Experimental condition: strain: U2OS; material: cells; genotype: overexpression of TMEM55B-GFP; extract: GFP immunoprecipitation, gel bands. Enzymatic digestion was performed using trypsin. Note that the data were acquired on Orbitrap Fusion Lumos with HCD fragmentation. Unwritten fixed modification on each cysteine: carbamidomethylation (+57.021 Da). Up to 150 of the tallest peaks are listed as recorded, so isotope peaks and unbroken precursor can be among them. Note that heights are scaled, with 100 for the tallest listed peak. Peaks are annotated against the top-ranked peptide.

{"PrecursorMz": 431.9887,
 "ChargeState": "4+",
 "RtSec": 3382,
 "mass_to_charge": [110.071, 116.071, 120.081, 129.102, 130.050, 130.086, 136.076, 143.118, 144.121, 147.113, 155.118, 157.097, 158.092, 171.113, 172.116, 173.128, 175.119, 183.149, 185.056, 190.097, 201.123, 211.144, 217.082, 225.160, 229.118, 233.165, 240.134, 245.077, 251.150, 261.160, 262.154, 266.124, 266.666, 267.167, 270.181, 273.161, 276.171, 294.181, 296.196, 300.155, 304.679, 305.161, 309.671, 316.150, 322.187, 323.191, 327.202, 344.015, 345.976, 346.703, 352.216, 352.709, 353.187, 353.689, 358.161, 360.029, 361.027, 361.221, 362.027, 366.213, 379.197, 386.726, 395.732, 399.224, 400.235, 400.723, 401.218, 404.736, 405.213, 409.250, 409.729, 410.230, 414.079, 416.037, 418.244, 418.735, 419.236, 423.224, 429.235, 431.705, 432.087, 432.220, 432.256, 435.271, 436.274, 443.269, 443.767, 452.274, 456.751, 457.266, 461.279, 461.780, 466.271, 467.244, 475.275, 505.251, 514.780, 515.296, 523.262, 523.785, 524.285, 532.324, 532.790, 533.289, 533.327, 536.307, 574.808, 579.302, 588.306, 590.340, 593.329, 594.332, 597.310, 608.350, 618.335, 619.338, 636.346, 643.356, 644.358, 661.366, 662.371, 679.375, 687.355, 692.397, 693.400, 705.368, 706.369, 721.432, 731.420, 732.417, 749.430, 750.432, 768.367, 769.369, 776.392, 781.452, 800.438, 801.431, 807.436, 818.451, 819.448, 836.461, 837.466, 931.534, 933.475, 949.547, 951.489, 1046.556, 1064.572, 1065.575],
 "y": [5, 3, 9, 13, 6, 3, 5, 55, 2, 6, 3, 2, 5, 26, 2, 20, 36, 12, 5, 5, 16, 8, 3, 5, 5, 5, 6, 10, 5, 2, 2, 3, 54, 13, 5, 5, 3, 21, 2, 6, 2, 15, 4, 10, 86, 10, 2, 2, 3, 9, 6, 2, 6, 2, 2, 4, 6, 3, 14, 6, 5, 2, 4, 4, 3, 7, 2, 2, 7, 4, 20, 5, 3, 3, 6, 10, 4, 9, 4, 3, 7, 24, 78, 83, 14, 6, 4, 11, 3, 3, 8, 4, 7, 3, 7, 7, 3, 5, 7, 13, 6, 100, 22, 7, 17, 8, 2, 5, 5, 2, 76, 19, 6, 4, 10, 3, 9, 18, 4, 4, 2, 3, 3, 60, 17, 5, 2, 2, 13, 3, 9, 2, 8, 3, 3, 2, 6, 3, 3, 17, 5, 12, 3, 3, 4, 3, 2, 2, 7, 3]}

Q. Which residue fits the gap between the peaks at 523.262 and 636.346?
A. Observed difference: 113.084. Matching residue: leucine or isoleucine (L/I). Residue mass: 113.084.

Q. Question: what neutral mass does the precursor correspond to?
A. 1723.926 Da, the result of (m/z minus 1.00728) times 4.

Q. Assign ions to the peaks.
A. y1+ at 175.119, y2+ at 322.187, y3+ at 435.271, y4+ at 532.324, y4++ at 266.666, y5+ at 661.366, y6+ at 776.392, b4+ at 523.262, b5+ at 636.346, b6+ at 749.430, b7+ at 836.461, b7++ at 418.735, b8+ at 949.547, b8++ at 475.275, b9+ at 1064.572, b9++ at 532.790, b10++ at 597.310, y1-NH3+ at 158.092, y2-NH3+ at 305.161, y3-NH3+ at 418.244, y4-NH3+ at 515.296, y5-H2O+ at 643.356, y10-NH3++ at 593.329, b2-H2O+ at 240.134, b4-H2O+ at 505.251, b5-H2O+ at 618.335, b5-H2O++ at 309.671, b6-H2O+ at 731.420, b6-H2O++ at 366.213, b7-H2O+ at 818.451, b7-H2O++ at 409.729, b8-H2O+ at 931.534, b8-H2O++ at 466.271, b9-H2O+ at 1046.556, b9-H2O++ at 523.785, b10-H2O++ at 588.306, a5+ at 608.350, a6+ at 721.432, internal LS-CO at 173.128, internal PL-CO at 183.149, internal LS at 201.123, internal PL at 211.144, internal DE-CO at 217.082, internal ID at 229.118, internal LF-CO at 233.165, internal DE at 245.077, internal HL at 251.150, internal LF at 261.160, internal QH at 266.124, internal SID at 316.150, internal IDE at 358.161, internal LSID at 429.235, immonium H at 110.071, immonium F at 120.081, y4++ isotope at 267.167, y2+ isotope at 323.191, b7-H2O++ isotope at 410.230, b7++ isotope at 419.236, y3+ isotope at 436.274, b9-H2O++ isotope at 524.285, b9++ isotope at 533.289, y4+ isotope at 533.327, b5-H2O+ isotope at 619.338, y5-H2O+ isotope at 644.358, y5+ isotope at 662.371, b6-H2O+ isotope at 732.417, b6+ isotope at 750.432, b7-H2O+ isotope at 819.448, b7+ isotope at 837.466, b9+ isotope at 1065.575

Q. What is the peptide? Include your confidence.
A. EKQHLLSIDEPLFR (prob. 99%)

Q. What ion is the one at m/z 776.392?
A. It is y6+ at m/z 776.392: the last 6 residues (DEPLFR), charge 1+.

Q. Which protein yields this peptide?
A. E3 ubiquitin-protein ligase RNF213 (RNF213, Q63HN8), residues 746 to 759.